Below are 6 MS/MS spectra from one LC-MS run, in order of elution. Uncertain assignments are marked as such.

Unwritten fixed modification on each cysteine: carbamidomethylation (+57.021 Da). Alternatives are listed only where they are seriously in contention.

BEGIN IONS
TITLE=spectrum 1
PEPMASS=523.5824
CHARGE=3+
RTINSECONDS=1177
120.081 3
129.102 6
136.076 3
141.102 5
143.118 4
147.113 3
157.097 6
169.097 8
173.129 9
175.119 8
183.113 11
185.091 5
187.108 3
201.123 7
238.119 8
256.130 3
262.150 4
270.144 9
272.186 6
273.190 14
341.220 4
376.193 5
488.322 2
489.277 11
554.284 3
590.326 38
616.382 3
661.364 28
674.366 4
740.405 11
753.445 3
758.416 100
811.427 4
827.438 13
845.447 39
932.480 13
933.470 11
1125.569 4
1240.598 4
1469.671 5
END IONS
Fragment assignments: y1 (175.12) | y4 (488.32) | y5 (616.38) | y6 (753.45) | y9 (1125.57) | y10 (1240.60) | y12 (1469.67) | y9-H2O(2+) (554.28) | a2 (187.11)
Best hit: VDNDENEHQLSLR - fairly confident
Modifications: none; Chemical formula: C63H101N21O26; Intensity explained: 8%; Protein: Nucleophosmin (NPM1, P06748)

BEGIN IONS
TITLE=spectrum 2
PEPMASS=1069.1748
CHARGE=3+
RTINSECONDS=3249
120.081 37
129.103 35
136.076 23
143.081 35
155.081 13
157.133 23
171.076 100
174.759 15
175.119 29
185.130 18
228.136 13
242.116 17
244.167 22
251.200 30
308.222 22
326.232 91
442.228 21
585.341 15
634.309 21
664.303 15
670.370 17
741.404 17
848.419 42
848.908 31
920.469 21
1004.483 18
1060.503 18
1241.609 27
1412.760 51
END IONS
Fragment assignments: no ion series assigned
Best hit: none found

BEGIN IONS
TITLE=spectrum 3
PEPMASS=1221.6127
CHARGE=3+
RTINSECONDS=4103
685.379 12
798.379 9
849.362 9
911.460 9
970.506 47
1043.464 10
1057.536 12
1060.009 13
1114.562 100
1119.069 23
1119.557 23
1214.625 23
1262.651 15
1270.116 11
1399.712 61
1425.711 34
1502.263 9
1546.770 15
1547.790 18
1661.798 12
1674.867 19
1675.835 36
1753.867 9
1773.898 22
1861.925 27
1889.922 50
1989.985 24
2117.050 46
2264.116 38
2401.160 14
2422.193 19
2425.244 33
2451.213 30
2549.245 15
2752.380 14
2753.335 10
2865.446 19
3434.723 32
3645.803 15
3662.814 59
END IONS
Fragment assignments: y6 (685.38) | y9 (970.51) | y10 (1057.54) | y11 (1114.56) | y13 (1399.71) | y14 (1546.77) | y15 (1674.87) | y16 (1773.90) | y20(2+) (1119.56) | y21 (2401.16) | y24 (2752.38) | y25 (2865.45) | y30 (3434.72) | b7 (798.38) | b8 (911.46) | b11 (1262.65) | b12 (1425.71) | b16 (1889.92) | b18 (2117.05) | b19 (2264.12) | b21 (2549.25) | a16 (1861.93) | precursor (3662.81)
Best hit: LDSPTFHLTLHYPTEHVQFWVGSPSTPAGWVR - fairly confident
Modifications: none; Chemical formula: C172H244N44O46; Intensity explained: 69%; Protein: Basal cell adhesion molecule (BCAM, P50895)

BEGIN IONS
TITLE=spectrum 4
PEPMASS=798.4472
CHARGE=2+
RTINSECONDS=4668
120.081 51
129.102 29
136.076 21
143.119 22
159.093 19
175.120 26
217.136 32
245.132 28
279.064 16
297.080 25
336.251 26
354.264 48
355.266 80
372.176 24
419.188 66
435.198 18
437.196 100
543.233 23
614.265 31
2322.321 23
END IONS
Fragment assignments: no ion series assigned
Best hit: no reliable match

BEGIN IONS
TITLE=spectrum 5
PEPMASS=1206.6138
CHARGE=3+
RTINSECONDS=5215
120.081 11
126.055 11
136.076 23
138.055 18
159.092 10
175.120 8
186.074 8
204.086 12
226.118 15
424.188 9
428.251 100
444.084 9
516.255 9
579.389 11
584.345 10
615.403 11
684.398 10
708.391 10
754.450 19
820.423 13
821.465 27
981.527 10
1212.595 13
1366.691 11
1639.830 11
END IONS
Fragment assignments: no ion series assigned
Best hit: no reliable match

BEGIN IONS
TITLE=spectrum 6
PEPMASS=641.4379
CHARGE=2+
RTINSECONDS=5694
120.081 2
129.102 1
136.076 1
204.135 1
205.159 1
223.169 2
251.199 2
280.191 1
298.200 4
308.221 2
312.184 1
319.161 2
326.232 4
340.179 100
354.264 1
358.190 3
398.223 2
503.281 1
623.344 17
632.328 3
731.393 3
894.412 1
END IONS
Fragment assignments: no ion series assigned
Best hit: not identified

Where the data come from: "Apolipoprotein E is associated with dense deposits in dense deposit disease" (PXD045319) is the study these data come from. Species of origin: Homo sapiens. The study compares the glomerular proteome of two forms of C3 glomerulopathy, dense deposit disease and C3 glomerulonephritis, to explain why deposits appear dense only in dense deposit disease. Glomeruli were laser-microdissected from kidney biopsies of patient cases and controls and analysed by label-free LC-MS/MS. FFPE kidney sections; glomeruli laser-microdissected, heat-extracted in Tris/zwittergent, reduced (TCEP), alkylated, trypsin/LysC digested; nanoLC C18 80-min gradient, DDA on Orbitrap Exploris 480 or Q Exactive HF. Sample conditions: material: laser-microdissected glomeruli (FFPE kidney biopsy). The proteins underwent trypsin digestion.